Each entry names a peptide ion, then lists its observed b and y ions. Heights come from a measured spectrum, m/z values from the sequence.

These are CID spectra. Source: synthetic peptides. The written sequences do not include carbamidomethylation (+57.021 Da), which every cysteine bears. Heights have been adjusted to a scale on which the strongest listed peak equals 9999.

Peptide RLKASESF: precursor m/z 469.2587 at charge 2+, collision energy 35
1. 166.09; 3899 y1
2. 253.12; 6699 y2
3. 270.19; 2900 b2
4. 278.68; 500 b5++
5. 334.67; 1999 y6++
6. 343.20; 1999 b6++
7. 382.16; 1000 y3
8. 386.72; 7997 b7++
9. 391.21; 800 y7++
10. 398.29; 3200 b3
11. 469.32; 300 b4
12. 540.23; 400 y5
13. 556.36; 2600 b5
14. 668.33; 1500 y6
15. 685.40; 9999 b6
16. 772.43; 1899 b7
17. 781.41; 400 y7

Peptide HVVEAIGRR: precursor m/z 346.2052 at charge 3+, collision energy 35
1. 175.12; 400 y1
2. 237.13; 1899 b2
3. 251.17; 100 y4++
4. 268.64; 300 b5++
5. 286.68; 3999 y5++
6. 325.19; 200 b6++
7. 331.22; 400 y2
8. 336.20; 200 b3
9. 388.24; 600 y3
10. 400.74; 9999 y7++
11. 431.75; 300 b8++
12. 450.27; 6201 y8++
13. 465.25; 600 b4
14. 536.28; 600 b5

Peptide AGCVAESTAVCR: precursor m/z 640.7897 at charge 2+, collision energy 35
1. 289.10; 2099 b3
2. 335.15; 4699 y2
3. 388.16; 1800 b4
4. 434.22; 4199 y3
5. 459.20; 2500 b5
6. 505.26; 4199 y4
7. 576.76; 1899 y10++
8. 588.24; 3899 b6
9. 605.27; 400 y11++
10. 606.30; 3601 y5
11. 675.28; 1400 b7
12. 693.33; 6498 y6
13. 776.32; 1100 b8
14. 822.38; 7001 y7
15. 847.36; 1700 b9
16. 893.41; 9999 y8
17. 946.43; 2600 b10
18. 992.48; 2300 y9
19. 1106.46; 800 b11

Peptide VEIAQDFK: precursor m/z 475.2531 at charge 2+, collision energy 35
1. 147.11; 100 y1
2. 229.12; 5097 b2
3. 294.18; 1300 y2
4. 342.20; 1000 b3
5. 361.20; 400 y6++
6. 409.21; 400 y3
7. 413.24; 400 b4
8. 537.27; 800 y4
9. 541.30; 200 b5
10. 608.30; 3300 y5
11. 656.33; 900 b6
12. 721.39; 9999 y6
13. 803.39; 200 b7
14. 850.43; 600 y7

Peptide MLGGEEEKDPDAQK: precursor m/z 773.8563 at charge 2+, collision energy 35
1. 275.17; 100 y2
2. 346.21; 1500 y3
3. 461.24; 100 y4
4. 488.22; 200 b5
5. 558.29; 9999 y5
6. 617.26; 200 b6
7. 623.28; 300 y11++
8. 651.79; 2099 y12++
9. 673.32; 900 y6
10. 700.80; 200 b13++
11. 708.34; 800 y13++
12. 746.30; 800 b7
13. 801.41; 700 y7
14. 874.40; 600 b8
15. 930.45; 700 y8
16. 989.42; 9301 b9
17. 1059.50; 600 y9
18. 1188.54; 100 y10
19. 1201.50; 1500 b11
20. 1272.54; 500 b12
21. 1302.58; 600 y12
22. 1400.60; 500 b13

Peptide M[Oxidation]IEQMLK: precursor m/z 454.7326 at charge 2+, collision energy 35
1. 147.11; 1100 y1
2. 260.20; 1200 y2
3. 261.13; 1899 b2
4. 390.17; 1100 b3
5. 391.24; 1899 y3
6. 518.23; 400 b4
7. 519.30; 1999 y4
8. 648.34; 9999 y5
9. 649.27; 4699 b5
10. 761.42; 800 y6
11. 762.35; 2300 b6